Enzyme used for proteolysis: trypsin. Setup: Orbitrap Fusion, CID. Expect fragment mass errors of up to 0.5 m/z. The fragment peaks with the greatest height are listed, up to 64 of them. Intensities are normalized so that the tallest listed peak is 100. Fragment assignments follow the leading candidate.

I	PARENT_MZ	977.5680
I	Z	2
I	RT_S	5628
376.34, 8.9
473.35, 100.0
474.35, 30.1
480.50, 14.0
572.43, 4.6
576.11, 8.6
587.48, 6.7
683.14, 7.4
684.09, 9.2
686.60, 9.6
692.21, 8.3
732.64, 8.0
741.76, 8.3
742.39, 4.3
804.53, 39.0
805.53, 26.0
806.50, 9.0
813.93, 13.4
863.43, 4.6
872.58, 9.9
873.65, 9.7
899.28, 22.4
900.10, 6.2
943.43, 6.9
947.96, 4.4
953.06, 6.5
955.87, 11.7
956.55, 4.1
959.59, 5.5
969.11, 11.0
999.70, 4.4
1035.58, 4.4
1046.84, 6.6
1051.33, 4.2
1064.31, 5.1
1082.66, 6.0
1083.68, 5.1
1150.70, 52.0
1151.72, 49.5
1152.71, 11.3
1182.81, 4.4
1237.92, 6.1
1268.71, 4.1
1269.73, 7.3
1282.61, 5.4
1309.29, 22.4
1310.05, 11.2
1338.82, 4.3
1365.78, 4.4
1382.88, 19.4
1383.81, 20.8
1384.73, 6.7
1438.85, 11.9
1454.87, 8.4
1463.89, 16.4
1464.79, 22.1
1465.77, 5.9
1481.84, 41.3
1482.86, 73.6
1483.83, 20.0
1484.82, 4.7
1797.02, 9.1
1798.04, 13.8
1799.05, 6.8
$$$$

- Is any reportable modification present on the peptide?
  Yes, the peptide bears a TMT 6/10/11-plex tag on the N-terminus, a TMT 6/10/11-plex tag on K2 and a TMT 6/10/11-plex tag on K11.

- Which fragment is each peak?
  376.34  y1
473.35  y2
474.35  y2+i
572.43  y3
576.11  b6²⁺
686.60  b2
804.53  y5
805.53  y5+i
813.93  y10²⁺
872.58  b4
1035.58  b5
1082.66  y7
1083.68  y7+i
1150.70  b6
1268.71  y9
1365.78  b8-NH3
1382.88  b8
1383.81  b8+i
1463.89  b9-H2O
1464.79  b9-NH3
1465.77  b9-NH3+i
1481.84  b9

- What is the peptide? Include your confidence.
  {"(+229.16)-VK(+229.16)GEYDMTVPK(+229.16)": "99%"}

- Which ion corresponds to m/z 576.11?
  m/z 576.11: b6²⁺, the first 6 residues (VKGEYD), charge 2+.

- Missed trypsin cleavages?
  Cleavage was missed after K2, for a total of 1.

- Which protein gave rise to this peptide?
  Neuroblast differentiation-associated protein AHNAK (AHNAK, Q09666), residues 960 to 970.